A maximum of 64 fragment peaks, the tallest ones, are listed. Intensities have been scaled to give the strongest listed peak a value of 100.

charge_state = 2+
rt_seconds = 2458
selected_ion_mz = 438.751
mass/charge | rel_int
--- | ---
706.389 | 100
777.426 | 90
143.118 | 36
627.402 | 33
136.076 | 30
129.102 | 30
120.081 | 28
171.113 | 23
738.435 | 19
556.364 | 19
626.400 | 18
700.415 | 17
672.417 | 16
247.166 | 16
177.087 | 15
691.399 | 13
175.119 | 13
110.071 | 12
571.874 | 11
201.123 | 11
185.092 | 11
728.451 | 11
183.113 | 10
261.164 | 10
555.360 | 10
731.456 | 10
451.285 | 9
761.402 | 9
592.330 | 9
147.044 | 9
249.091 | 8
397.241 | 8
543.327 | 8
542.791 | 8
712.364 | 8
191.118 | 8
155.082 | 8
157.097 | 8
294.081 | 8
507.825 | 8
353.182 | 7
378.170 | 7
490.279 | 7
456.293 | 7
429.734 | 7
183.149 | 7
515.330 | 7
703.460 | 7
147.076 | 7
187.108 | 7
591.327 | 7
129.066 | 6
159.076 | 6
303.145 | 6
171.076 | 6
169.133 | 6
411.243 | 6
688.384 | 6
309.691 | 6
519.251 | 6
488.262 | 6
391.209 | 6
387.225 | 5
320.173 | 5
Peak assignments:
imm. Y	136.076
a2	143.118
y2-H2O	159.076
b2	171.113
y2	177.087
y4	387.225
AYR internal	391.209
AYRP internal	488.262
b4	490.279
y5	543.327
a6	672.417
y6-H2O	688.384
b6	700.415
y6	706.389
y7	777.426
Best hit: VAYRPISA (firm, 99%)
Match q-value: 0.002
Protein match: ATP synthase F(0) complex subunit C3, mitochondrial (ATP5MC3, P48201)
Location: 20-27
Protein's organism: Homo sapiens
Neutral mass: 875.487 Da
Order taken from the database: P5-I6, S7-A8

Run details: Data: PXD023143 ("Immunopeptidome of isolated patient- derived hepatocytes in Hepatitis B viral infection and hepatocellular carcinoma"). Biological source: Homo sapiens. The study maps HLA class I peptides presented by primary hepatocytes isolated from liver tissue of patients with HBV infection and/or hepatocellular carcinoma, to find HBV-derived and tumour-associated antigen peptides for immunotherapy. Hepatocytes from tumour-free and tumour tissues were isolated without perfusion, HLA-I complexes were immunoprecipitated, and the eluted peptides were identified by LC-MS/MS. Sample conditions: extract: HLA-I bound peptides (immunoprecipitation). Enzyme field: none; sample not digested. Instrument: Orbitrap Fusion Lumos; fragmentation: HCD.